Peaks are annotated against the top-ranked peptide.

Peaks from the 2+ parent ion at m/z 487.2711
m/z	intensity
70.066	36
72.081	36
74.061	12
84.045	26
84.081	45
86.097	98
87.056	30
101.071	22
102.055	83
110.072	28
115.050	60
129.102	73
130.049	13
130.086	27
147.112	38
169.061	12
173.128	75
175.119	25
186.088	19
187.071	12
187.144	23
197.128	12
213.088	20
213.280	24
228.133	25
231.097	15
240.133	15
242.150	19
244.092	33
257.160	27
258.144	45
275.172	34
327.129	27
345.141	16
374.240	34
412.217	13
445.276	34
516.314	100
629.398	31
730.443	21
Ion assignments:
V immonium 72.08
T immonium 74.06
E-18 immonium 84.05
K-17 immonium 84.08
L/I immonium 86.10
a2 87.06
Q immonium 101.07
E immonium 102.06
b2 115.05
y1-18 129.10
y1-17 130.09
y1 147.11
GE-18 internal 169.06
GE internal 187.07
ET-18 internal 213.09
VQ internal 228.13
ET internal 231.10
AAV internal 242.15
b3 244.09
y2-18 257.16
y2-17 258.14
y2 275.17
b4-18 327.13
b4 345.14
y3 374.24
y4 445.28
y5 516.31
y6 629.40
y7 730.44
Peptide call: GGETIAAVQK (99%)
Molecular formula: C41H72N12O15 | Monoisotopic mass: 972.5240 Da | Precursor error: +3.7 ppm | Matched intensity: 79% | Bond coverage: 8 of 9 | Observed mass: 972.528 Da | Order not fixed by the main ion series: none

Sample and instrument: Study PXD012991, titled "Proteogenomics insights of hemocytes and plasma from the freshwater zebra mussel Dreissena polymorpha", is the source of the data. Derived from Dreissena polymorpha. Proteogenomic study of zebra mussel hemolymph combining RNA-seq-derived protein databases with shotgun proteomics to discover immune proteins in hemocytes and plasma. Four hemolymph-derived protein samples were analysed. Proteins were digested with trypsin. The measurements were made on Q Exactive.